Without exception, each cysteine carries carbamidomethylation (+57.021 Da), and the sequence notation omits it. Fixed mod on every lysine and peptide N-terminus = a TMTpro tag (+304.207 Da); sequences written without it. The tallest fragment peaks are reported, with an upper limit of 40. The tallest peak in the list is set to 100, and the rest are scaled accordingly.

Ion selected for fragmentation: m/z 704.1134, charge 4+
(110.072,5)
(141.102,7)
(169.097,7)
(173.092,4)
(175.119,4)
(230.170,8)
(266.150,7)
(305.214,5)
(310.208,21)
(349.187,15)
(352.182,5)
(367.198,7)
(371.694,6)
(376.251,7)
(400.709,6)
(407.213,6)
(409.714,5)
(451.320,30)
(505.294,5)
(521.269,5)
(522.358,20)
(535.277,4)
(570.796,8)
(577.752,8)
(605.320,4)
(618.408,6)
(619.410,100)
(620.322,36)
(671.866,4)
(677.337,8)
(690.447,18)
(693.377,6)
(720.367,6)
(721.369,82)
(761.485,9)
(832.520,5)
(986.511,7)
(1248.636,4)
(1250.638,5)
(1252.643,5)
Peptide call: AEDTPPATASSDSSSTTAAAAPAK
Confidence: good, 90%
Mods: only the fixed ones | Explained intensity: 75% | Bonds covered: 11 of 23 | Stretches of unproven order: P5-A7, T8-A18
Labelled peaks: 451.32: y1 | 522.36: y2 | 619.41: y3 | 310.21: y3++ | 690.45: y4 | 761.49: y5 | 832.52: y6 | 376.25: b1 | 505.29: b2 | 620.32: b3 | 721.37: b4 | 986.51: b7 | 693.38: a4 | 141.10: int(PA-CO) | 169.10: int(PA) | 173.09: int(AT) | 266.15: int(PPA) | 367.20: int(TPPA) | 305.21: intact tag

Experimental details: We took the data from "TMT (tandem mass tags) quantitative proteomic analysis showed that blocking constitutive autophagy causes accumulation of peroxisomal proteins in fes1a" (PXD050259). Sample organism: Arabidopsis thaliana. Conditions of this sample: material: seedlings; medium: MS solid medium. Protein cleavage by trypsin. Instrument and fragmentation method: Q Exactive HF, HCD.